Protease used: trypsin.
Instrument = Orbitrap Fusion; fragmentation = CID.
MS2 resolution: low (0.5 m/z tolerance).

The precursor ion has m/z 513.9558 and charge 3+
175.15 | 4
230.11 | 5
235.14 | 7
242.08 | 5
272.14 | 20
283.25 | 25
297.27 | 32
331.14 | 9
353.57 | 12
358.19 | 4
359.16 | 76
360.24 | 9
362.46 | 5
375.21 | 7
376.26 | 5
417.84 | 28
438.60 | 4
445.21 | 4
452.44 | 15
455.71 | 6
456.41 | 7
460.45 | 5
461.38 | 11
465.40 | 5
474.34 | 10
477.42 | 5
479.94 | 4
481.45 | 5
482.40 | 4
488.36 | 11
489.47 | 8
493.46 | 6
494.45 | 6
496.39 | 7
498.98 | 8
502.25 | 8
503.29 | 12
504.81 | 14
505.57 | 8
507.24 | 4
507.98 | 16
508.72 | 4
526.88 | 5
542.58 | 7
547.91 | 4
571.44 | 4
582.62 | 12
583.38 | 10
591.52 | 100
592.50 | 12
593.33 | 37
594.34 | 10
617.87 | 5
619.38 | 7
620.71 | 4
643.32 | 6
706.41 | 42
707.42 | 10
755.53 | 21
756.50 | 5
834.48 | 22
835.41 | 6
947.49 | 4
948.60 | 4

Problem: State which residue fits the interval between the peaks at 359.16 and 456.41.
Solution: The interval measures 97.25 and matches proline (P), residue mass 97.05.

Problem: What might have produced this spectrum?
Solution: [TMT6plex]-EPHLQSMLSLR (prob. 99%)

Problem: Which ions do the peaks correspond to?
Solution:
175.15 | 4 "y1"
230.11 | 5 "?"
235.14 | 7 "?"
242.08 | 5 "?"
272.14 | 20 "?"
283.25 | 25 "?"
297.27 | 32 "b3++"
331.14 | 9 "a1"
353.57 | 12 "y6++ or b4++"
358.19 | 4 "y3-NH3"
359.16 | 76 "b1"
360.24 | 9 "b1 iso1"
362.46 | 5 "?"
375.21 | 7 "y3"
376.26 | 5 "?"
417.84 | 28 "y7++ or b5++"
438.60 | 4 "?"
445.21 | 4 "?"
452.44 | 15 "b6-H2O++"
455.71 | 6 "?"
456.41 | 7 "b2"
460.45 | 5 "?"
461.38 | 11 "b6++"
465.40 | 5 "?"
474.34 | 10 "y8++"
477.42 | 5 "?"
479.94 | 4 "?"
481.45 | 5 "?"
482.40 | 4 "?"
488.36 | 11 "y4"
489.47 | 8 "?"
493.46 | 6 "?"
494.45 | 6 "?"
496.39 | 7 "?"
498.98 | 8 "?"
502.25 | 8 "?"
503.29 | 12 "?"
504.81 | 14 "?"
505.57 | 8 "?"
507.24 | 4 "?"
507.98 | 16 "precursor-H2O+++"
508.72 | 4 "?"
526.88 | 5 "b7++"
542.58 | 7 "?"
547.91 | 4 "?"
571.44 | 4 "?"
582.62 | 12 "?"
583.38 | 10 "?"
591.52 | 100 "y10++"
592.50 | 12 "?"
593.33 | 37 "b3"
594.34 | 10 "b3 iso1"
617.87 | 5 "?"
619.38 | 7 "y5"
620.71 | 4 "?"
643.32 | 6 "?"
706.41 | 42 "y6 or b4"
707.42 | 10 "?"
755.53 | 21 "?"
756.50 | 5 "?"
834.48 | 22 "y7 or b5"
835.41 | 6 "?"
947.49 | 4 "y8"
948.60 | 4 "?"

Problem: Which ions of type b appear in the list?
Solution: b1, b2, b3, b6 and b7.

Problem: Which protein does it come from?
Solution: Protein TANC2 (TANC2, Q9HCD6), residues 495 to 505.